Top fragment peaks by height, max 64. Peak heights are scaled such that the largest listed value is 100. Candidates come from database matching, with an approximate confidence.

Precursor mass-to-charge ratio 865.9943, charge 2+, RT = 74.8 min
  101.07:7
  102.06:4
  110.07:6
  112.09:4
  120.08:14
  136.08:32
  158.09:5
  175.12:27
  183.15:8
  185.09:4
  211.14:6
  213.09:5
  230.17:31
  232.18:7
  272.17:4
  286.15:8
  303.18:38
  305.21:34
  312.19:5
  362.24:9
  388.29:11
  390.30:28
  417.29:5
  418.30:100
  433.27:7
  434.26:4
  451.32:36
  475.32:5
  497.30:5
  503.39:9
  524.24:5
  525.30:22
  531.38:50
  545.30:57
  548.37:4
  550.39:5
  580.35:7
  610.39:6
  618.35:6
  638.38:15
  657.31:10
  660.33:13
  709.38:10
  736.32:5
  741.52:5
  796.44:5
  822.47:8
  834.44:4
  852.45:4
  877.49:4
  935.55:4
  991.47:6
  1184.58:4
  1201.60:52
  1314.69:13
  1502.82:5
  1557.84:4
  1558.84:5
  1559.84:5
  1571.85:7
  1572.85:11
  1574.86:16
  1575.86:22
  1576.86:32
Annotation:
  451.32 y1
  305.21 intact tag
  120.08 imm. F
  709.38 b4
  362.24 b1
  822.47 b5
  433.27 b2
  796.44 y4
  102.06 imm. E
  935.55 b6
Rank 1: [TMTpro]-GAFELITDEK[TMTpro] - very likely, 90%
Mods: a TMTpro tag on the N-terminus and a TMTpro tag on K10; Formula: C66[13C]14H129N13[15N]4O24; Theoretical neutral mass: 1729.9747 Da; Precursor mass error: -0.4 ppm; Intensity explained: 15%; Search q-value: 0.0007; Stretches of unproven order: F3-E4, T7-E9

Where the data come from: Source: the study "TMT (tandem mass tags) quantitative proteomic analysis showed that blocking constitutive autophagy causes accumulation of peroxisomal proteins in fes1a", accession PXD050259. The sample was prepared from Arabidopsis thaliana. Experimental condition: material: seedlings; medium: MS solid medium. Peptides were produced with trypsin as the protease. Peptides were fragmented with HCD and the spectra were recorded on Q Exactive HF.